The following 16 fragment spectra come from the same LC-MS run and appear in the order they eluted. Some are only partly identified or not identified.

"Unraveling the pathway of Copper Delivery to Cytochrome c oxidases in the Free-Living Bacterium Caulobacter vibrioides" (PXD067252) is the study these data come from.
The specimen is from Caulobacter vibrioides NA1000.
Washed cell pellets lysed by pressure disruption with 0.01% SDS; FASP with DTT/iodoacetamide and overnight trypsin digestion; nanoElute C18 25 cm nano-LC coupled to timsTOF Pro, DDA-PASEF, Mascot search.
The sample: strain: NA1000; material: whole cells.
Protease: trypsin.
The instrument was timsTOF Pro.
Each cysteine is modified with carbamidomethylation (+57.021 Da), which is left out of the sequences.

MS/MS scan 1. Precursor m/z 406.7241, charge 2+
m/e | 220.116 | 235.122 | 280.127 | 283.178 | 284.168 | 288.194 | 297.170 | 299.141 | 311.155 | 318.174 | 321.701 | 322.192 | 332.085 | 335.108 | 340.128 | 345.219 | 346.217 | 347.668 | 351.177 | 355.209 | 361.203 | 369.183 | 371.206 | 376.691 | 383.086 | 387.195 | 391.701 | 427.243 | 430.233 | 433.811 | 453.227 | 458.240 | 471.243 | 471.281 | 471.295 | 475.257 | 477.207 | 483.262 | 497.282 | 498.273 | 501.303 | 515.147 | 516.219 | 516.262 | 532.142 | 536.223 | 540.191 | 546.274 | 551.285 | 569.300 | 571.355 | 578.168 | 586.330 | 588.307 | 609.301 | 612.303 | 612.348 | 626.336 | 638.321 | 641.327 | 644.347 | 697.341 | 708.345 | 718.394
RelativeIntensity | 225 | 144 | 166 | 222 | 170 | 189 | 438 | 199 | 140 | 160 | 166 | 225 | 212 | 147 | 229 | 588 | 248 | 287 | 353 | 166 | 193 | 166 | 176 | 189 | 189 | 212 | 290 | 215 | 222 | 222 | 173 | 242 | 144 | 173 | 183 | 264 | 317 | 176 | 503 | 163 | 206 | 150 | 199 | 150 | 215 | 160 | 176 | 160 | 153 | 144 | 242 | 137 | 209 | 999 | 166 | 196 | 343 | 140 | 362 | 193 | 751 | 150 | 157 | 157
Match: APFAAAHK [strong]
Monoisotopic mass: 811.4341 Da
Mass error: -0.5 ppm
Cleavages seen: 5 of 7
Peak identities: y2 at 284.168 | y3 at 355.209 | y7 2+ at 371.206 | b5 at 458.240 | y5 at 497.282 | y6 at 644.347

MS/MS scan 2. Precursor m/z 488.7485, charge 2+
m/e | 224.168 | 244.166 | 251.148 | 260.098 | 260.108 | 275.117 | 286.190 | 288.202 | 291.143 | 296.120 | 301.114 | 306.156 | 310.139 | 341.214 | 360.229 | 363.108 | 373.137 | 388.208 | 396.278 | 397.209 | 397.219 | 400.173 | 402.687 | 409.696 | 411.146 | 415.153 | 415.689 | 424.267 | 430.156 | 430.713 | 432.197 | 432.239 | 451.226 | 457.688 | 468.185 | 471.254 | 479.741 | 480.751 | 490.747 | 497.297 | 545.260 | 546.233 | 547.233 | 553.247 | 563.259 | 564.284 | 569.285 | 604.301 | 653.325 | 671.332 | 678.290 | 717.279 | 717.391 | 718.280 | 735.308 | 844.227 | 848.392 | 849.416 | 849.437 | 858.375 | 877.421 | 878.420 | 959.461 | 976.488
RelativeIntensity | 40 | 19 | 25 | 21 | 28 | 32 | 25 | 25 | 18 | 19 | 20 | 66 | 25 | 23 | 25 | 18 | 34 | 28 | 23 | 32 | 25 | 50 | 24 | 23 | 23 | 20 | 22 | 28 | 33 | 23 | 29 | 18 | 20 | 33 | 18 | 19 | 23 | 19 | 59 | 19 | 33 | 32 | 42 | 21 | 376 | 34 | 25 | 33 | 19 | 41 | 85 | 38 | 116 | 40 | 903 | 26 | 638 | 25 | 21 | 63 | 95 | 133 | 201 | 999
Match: KLGDQEMR [very strong]
Monoisotopic mass: 975.4808 Da
Mass error: +1.7 ppm
Cleavages seen: 5 of 7
Peak identities: int GDQ at 301.114 | y2 at 306.156 | int DQE at 373.137 | b4-NH3 at 397.209 | y7-H2O 2+ at 415.689 | int GDQE at 430.156 | prec-H2O 2+ at 479.741 | y4-NH3 at 546.233 | y4 at 563.259 | b6-H2O at 653.325 | b6 at 671.332 | y5 at 678.290 | y6-NH3 at 718.280 | y6 at 735.308 | y7 at 848.392 | prec at 976.488

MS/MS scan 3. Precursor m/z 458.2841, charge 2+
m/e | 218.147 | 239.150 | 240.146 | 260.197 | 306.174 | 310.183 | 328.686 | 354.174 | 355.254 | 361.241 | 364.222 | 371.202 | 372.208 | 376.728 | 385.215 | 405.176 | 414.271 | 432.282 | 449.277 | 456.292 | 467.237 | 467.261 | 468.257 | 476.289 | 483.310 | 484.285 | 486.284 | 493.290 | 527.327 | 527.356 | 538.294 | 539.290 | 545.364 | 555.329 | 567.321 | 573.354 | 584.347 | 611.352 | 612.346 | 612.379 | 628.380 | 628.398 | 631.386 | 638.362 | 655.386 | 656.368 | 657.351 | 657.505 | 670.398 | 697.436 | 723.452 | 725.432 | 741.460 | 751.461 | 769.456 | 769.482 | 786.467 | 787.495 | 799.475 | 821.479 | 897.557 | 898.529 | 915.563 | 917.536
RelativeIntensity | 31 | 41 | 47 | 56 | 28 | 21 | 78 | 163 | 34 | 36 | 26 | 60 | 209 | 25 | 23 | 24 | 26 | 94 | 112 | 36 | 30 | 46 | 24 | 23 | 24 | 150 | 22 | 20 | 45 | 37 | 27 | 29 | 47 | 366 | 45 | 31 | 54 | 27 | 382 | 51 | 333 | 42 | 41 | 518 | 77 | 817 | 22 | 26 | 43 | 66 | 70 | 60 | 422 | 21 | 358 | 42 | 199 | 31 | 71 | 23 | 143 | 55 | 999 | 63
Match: VRDLATLK [very strong]
Monoisotopic mass: 914.5549 Da
Mass error: -1.4 ppm
Cleavages seen: 5 of 7
Peak identities: b2-NH3 at 239.150 | y2 at 260.197 | b6 2+ at 328.686 | b3-NH3 at 354.174 | y3 at 361.241 | b3 at 371.202 | int RDL at 385.215 | y4-H2O at 414.271 | y4 at 432.282 | prec-H2O 2+ at 449.277 | a4 at 456.292 | b4-NH3 at 467.261 | b4 at 484.285 | a5 at 527.327 | y5-H2O at 527.356 | b5-NH3 at 538.294 | y5 at 545.364 | b5 at 555.329 | a6 at 628.380 | b6-H2O at 638.362 | b6 at 656.368 | a7 at 741.460 | b7 at 769.456 | y7-NH3 at 799.475 | prec at 915.563

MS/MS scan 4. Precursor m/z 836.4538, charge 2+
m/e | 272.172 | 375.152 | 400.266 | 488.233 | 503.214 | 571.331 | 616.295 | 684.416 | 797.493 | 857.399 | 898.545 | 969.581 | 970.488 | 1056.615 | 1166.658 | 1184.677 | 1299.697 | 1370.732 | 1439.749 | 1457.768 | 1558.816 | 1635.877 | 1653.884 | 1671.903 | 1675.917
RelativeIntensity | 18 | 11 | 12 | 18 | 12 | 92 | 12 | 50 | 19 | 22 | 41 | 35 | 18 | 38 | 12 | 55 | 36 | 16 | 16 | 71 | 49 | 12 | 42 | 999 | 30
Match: ITSADQSATLIGNKPR [very strong]
Monoisotopic mass: 1670.8951 Da
Mass error: -1.3 ppm
Cleavages seen: 13 of 15
Peak identities: y2 at 272.172 | int TSAD at 375.152 | y3 at 400.266 | b5 at 488.233 | y5 at 571.331 | b6 at 616.295 | y6 at 684.416 | y7 at 797.493 | b9-H2O at 857.399 | y8 at 898.545 | y9 at 969.581 | b10-H2O at 970.488 | y10 at 1056.615 | y11-H2O at 1166.658 | y11 at 1184.677 | y12 at 1299.697 | y13 at 1370.732 | y14-H2O at 1439.749 | y14 at 1457.768 | y15 at 1558.816 | prec at 1671.903

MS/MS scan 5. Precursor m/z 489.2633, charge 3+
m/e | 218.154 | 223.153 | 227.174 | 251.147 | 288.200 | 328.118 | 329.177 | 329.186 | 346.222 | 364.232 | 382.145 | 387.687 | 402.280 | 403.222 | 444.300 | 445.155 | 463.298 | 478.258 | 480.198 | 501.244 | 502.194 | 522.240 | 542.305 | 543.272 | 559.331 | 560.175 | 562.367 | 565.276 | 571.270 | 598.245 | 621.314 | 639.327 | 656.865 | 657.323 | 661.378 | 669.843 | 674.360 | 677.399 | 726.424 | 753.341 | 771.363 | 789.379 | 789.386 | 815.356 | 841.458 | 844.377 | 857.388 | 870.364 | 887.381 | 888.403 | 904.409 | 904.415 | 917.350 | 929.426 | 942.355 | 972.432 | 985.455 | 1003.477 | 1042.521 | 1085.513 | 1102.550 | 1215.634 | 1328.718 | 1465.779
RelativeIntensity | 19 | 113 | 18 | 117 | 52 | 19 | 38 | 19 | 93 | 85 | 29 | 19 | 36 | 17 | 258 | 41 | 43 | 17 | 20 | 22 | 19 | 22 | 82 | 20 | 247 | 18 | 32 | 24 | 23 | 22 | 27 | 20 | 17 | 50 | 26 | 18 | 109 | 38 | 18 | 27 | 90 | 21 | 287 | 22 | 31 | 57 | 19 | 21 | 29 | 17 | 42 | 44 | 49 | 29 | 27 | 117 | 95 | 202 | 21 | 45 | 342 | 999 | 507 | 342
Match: HLLVVDDDDRLR [very strong]
Monoisotopic mass: 1464.7685 Da
Mass error: -0.3 ppm
Cleavages seen: 10 of 11
Peak identities: a2 at 223.153 | int LL at 227.174 | b2 at 251.147 | y2 at 288.200 | b3-H2O at 346.222 | b3 at 364.232 | y3 at 444.300 | int VDDD at 445.155 | b4 at 463.298 | y4-NH3 at 542.305 | y9-NH3 2+ at 543.272 | y4 at 559.331 | b5 at 562.367 | y5-NH3 at 657.323 | y5 at 674.360 | b6 at 677.399 | y6-H2O at 771.363 | y6 at 789.386 | y7-NH3 at 887.381 | y7 at 904.409 | y8-H2O at 985.455 | y8 at 1003.477 | y9-NH3 at 1085.513 | y9 at 1102.550 | y10 at 1215.634 | y11 at 1328.718 | prec at 1465.779

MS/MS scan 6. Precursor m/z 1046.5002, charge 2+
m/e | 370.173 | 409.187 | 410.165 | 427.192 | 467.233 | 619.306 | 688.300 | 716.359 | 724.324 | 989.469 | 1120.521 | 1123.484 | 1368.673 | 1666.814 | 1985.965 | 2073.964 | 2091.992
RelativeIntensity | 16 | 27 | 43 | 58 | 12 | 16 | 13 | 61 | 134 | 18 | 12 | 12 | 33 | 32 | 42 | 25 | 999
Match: GGPSQPAEPALDGAQPDIERS [strong]
Monoisotopic mass: 2090.9869 Da
Mass error: -0.5 ppm
Cleavages seen: 6 of 20
Peak identities: int GPSQ at 370.173 | b5-H2O at 409.187 | b5-NH3 at 410.165 | b5 at 427.192 | y5 at 619.306 | y6 at 716.359 | b8 at 724.324 | y19 2+ at 989.469 | b12 at 1120.521 | y13 at 1368.673 | prec at 2091.992

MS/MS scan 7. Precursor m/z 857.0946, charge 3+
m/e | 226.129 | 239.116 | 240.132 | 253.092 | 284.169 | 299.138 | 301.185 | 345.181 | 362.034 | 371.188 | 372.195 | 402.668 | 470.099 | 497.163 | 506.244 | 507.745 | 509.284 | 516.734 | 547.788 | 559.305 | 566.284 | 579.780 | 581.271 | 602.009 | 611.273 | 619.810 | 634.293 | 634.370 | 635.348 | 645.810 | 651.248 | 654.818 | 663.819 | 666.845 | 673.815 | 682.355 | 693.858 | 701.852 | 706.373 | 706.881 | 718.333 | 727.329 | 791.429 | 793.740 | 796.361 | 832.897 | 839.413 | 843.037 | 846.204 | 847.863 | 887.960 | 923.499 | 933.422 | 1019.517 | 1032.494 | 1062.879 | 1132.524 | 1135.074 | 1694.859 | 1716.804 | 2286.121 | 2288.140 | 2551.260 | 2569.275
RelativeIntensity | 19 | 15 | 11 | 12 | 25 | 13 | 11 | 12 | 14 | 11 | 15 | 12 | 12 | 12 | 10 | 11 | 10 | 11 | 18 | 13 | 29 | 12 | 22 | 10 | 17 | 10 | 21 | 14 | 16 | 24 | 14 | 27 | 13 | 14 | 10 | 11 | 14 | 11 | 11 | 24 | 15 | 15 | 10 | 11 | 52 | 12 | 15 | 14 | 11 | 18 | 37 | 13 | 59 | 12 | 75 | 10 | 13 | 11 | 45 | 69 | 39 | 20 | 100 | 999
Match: GAGGRPALLDADGSSIVVHANPDDHK [strong]
Monoisotopic mass: 2568.2681 Da
Mass error: -2.4 ppm
Cleavages seen: 8 of 25
Peak identities: y2 at 284.169 | y9-H2O 2+ at 507.745 | b12 2+ at 547.788 | y10 2+ at 566.284 | y5 at 611.273 | b14 2+ at 619.810 | b15-NH3 2+ at 654.818 | y7 at 796.361 | y8 at 933.422 | b22-H2O 2+ at 1019.517 | y9 at 1032.494 | b24 at 2286.121 | prec at 2569.275

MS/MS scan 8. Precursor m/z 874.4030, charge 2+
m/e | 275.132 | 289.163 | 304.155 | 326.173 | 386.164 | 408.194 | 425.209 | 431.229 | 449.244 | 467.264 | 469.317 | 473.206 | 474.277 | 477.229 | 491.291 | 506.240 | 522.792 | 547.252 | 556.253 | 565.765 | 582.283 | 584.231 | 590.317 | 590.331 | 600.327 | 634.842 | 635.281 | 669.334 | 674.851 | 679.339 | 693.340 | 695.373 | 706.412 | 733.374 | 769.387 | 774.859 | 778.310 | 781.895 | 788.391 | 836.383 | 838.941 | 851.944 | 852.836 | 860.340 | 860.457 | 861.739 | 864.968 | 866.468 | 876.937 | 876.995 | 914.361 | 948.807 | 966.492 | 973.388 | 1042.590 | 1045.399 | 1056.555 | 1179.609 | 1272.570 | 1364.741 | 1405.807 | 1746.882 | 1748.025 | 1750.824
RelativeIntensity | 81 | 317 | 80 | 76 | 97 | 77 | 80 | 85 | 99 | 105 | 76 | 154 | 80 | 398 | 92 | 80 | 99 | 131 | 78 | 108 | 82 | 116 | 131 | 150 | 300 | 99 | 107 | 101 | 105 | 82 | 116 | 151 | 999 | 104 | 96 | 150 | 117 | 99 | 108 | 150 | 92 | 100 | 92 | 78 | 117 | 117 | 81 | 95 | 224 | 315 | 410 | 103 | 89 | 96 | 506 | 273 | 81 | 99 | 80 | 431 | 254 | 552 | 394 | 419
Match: AEYILLMHDDGGEER [strong]
Monoisotopic mass: 1746.7883 Da
Mass error: +1.8 ppm
Cleavages seen: 5 of 14
Peak identities: y4-NH3 at 473.206 | b4 at 477.229 | y5 at 547.252 | b5 at 590.317 | y8 at 914.361 | y9 at 1045.399

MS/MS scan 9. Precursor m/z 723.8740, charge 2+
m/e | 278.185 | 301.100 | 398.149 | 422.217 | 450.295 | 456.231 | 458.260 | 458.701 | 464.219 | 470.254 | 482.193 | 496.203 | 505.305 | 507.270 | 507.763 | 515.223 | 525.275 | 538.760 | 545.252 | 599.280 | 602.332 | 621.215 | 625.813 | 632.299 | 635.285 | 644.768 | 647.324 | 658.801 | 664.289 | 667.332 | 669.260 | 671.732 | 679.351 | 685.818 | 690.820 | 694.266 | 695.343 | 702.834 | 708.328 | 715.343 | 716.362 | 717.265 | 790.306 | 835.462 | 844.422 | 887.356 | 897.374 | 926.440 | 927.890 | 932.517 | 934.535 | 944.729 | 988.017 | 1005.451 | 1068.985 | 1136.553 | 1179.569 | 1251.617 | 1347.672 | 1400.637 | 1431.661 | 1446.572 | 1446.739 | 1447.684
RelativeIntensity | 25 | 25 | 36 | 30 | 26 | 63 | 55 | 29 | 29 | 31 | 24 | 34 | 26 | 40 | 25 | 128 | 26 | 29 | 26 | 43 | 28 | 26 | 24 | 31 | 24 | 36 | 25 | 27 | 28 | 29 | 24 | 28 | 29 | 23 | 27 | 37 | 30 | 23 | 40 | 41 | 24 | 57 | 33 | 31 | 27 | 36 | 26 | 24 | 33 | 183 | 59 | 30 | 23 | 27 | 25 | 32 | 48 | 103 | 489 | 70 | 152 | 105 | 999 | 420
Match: VPASCPETLAFVR [strong]
Monoisotopic mass: 1445.7337 Da
Mass error: -0.2 ppm
Cleavages seen: 5 of 12
Peak identities: b5 at 515.223 | y11 2+ at 625.813 | y7 at 835.462 | y8 at 932.517 | y10 at 1179.569 | y12 at 1347.672 | prec at 1446.739

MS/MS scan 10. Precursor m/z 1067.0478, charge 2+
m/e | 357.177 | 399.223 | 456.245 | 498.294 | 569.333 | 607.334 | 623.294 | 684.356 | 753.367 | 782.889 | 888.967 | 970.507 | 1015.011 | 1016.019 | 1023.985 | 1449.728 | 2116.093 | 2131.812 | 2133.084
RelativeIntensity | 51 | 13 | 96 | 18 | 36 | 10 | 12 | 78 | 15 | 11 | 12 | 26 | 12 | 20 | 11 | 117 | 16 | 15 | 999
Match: GEVAVIDPGPDLPEHFEALK [strong]
Monoisotopic mass: 2132.0790 Da
Mass error: +1.0 ppm
Cleavages seen: 6 of 19
Peak identities: b4 at 357.177 | int EVAV at 399.223 | b5 at 456.245 | b6 at 569.333 | y5 at 607.334 | b7 at 684.356 | y14 2+ at 782.889 | y16 2+ at 888.967 | y8 at 970.507 | y13 at 1449.728 | prec at 2133.084

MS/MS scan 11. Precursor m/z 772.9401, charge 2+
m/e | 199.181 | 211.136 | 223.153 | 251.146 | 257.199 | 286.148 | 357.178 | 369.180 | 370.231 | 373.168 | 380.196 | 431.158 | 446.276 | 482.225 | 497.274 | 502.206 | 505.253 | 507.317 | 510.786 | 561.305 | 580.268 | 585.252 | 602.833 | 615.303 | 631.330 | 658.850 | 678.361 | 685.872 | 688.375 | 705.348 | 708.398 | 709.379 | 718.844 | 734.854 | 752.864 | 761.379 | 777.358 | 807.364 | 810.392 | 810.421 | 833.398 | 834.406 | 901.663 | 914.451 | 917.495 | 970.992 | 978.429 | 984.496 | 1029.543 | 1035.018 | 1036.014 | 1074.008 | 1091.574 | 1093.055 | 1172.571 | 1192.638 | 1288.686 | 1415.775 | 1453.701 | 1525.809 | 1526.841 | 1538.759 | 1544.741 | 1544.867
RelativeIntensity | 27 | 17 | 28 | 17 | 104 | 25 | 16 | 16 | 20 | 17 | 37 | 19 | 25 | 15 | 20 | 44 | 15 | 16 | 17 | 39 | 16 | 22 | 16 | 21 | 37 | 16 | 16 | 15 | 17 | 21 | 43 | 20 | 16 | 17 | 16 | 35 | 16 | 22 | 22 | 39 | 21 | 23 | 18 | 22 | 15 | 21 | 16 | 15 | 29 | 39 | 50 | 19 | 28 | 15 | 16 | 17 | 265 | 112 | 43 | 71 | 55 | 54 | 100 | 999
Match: KKPSTSELLDWLK [strong]
Monoisotopic mass: 1543.8610 Da
Mass error: +3.0 ppm
Cleavages seen: 3 of 12
Peak identities: b2 at 257.199 | y3 at 446.276 | y4 at 561.305 | y11 at 1288.686 | prec at 1544.867

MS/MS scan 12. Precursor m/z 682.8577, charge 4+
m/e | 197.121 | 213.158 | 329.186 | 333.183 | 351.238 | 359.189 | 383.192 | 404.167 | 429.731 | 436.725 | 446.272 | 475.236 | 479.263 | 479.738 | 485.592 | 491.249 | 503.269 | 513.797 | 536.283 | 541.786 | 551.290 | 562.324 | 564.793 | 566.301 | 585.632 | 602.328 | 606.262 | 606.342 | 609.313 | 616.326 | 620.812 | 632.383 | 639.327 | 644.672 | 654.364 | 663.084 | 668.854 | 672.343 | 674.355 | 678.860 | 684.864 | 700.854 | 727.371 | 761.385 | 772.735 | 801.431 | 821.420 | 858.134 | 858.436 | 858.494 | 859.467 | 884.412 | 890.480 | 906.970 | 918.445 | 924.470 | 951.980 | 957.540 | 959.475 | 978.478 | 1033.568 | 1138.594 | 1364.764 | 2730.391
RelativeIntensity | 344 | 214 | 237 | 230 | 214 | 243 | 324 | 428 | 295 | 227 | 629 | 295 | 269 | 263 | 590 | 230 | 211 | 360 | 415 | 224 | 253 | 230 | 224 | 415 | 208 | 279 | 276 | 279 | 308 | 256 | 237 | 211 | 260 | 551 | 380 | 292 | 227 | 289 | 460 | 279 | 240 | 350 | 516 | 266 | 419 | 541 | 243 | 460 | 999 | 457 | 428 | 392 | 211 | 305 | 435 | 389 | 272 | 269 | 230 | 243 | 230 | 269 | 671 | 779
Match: GTGSLVEHHPLFPEGVNVGFAHIASR [strong]
Monoisotopic mass: 2727.3881 Da
Mass error: +5.0 ppm
Cleavages seen: 11 of 25
Peak identities: y3 at 333.183 | int TGSL at 359.189 | int PEGV at 383.192 | int EHH at 404.167 | y8 2+ at 429.731 | y4 at 446.272 | y9 2+ at 479.263 | y10 2+ at 536.283 | b11 2+ at 564.793 | y5-NH3 at 566.301 | y6 at 654.364 | y13 2+ at 678.860 | y14 2+ at 727.371 | y7 at 801.431 | b9 at 918.445 | y9 at 957.540

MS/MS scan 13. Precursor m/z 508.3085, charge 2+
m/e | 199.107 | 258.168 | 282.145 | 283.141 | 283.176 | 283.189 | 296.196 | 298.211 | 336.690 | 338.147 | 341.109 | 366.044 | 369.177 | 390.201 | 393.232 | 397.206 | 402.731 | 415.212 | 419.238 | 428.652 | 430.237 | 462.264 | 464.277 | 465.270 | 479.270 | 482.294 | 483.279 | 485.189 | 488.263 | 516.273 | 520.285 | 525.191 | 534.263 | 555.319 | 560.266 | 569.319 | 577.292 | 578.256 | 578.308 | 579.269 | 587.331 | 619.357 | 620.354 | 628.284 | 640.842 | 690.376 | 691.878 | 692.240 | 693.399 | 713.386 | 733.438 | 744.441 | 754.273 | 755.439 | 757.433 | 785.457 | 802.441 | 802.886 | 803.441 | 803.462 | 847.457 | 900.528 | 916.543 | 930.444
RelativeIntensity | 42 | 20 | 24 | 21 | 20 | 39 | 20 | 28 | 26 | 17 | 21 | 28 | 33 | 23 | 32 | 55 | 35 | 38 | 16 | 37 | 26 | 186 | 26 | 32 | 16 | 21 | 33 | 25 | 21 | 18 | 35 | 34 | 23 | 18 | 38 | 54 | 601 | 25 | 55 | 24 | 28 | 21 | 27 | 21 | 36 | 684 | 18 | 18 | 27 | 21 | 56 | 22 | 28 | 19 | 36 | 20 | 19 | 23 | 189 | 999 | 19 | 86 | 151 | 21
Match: VIIPFDRR [weak]
Peak identities: y6-H2O 2+ at 393.232 | y5 at 690.376 | y6-H2O at 785.457 | y6 at 803.462 | y7 at 916.543

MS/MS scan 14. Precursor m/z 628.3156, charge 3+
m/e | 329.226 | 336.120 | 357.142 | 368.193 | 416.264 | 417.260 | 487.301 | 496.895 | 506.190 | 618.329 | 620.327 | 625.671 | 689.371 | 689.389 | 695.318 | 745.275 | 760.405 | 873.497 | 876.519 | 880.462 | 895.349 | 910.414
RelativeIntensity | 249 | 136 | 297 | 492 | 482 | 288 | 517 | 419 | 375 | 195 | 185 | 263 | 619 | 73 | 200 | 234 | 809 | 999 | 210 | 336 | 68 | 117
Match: NVEDSDPGPVLAAMAAGLR [strong]
Monoisotopic mass: 1881.9255 Da
Mass error: -0.3 ppm
Cleavages seen: 6 of 18
Peak identities: y4 at 416.264 | y5 at 487.301 | y6 at 618.329 | y7 at 689.371 | y8 at 760.405 | y9 at 873.497

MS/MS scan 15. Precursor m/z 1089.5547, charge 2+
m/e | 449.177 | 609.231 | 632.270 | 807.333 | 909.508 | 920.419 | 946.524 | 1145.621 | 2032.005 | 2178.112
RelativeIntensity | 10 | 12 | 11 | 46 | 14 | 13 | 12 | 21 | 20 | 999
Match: MGGDEFAVLLAQADKETALAK [strong]
Monoisotopic mass: 2177.1038 Da
Mass error: -4.1 ppm
Cleavages seen: 6 of 20
Peak identities: b8 at 807.333 | y17 2+ at 909.508 | b9 at 920.419 | y9 at 946.524 | y11 at 1145.621 | b20 at 2032.005 | prec at 2178.112

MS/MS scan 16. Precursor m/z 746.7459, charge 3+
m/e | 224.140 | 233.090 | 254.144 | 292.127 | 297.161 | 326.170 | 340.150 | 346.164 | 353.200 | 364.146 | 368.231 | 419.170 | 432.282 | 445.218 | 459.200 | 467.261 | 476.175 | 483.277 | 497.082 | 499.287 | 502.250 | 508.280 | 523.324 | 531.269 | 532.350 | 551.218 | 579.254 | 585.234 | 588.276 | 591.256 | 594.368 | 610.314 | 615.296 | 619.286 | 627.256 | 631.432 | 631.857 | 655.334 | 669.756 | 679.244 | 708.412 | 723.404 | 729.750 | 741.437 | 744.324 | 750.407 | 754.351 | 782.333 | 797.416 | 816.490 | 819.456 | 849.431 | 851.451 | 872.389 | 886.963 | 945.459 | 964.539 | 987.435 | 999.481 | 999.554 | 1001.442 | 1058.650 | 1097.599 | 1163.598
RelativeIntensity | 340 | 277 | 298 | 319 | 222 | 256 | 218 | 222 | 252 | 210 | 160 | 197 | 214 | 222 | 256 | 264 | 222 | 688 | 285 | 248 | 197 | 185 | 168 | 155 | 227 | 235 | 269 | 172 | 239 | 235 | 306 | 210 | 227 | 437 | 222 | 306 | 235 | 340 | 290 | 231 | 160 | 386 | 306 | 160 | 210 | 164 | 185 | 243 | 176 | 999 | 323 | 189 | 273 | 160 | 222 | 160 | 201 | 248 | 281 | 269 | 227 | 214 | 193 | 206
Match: QIAPALEQLSEELADVVTIAK [strong]
Monoisotopic mass: 2237.2155 Da
Mass error: +0.2 ppm
Cleavages seen: 6 of 20
Peak identities: b2-H2O at 224.140 | y4 at 432.282 | b6 at 594.368 | b7 at 723.404 | y8 at 816.490 | b8 at 851.451 | b9 at 964.539 | b11-NH3 at 1163.598